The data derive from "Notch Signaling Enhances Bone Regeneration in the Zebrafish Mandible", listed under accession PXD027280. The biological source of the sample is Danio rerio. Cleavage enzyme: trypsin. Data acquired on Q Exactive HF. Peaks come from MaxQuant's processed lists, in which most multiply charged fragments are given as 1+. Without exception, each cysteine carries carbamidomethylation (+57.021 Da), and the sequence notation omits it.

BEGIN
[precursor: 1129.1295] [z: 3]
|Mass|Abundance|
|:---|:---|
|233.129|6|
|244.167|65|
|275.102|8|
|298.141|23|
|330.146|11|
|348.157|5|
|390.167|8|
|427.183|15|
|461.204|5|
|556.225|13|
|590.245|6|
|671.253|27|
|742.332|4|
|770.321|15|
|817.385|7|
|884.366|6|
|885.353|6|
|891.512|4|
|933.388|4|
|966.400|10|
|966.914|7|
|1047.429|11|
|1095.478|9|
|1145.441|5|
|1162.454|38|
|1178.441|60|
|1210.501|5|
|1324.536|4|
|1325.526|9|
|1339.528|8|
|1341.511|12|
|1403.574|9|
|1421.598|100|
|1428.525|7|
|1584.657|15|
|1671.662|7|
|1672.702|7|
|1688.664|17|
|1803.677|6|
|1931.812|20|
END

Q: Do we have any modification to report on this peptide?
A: Yes. Modification(s): acetylation on the N-terminus.

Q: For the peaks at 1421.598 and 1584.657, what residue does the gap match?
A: Taking the difference yields 163.059, in agreement with tyrosine (Y), residue mass 163.063.

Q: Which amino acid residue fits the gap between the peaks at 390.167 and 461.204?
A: A residue mass of 71.037, that of alanine (A), matches the observed gap of 71.037.

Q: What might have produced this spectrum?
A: (ac)-SYPAEEEDVNYDPYSYPNDYDYHTGDPK (prob. 99%)

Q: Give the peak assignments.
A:
  1421.598 y12+
  244.167 y2+
  671.253 internal PAEEED
  298.141 internal PAE
  1931.812 y16+
  427.183 internal PAEE
  1584.657 y13+
  556.225 internal PAEEE
  330.146 internal PYS-H2O
  966.400 y16++
  1095.478 y9+
  1325.526 y22-NH3++
  1403.574 y12-H2O+
  1339.528 b11+
  275.102 b2-H2O+
  390.167 b3+
  817.385 y7+
  590.245 b5+
  348.157 internal PYS
  461.204 b4+
  1210.501 y10+
  1324.536 y11+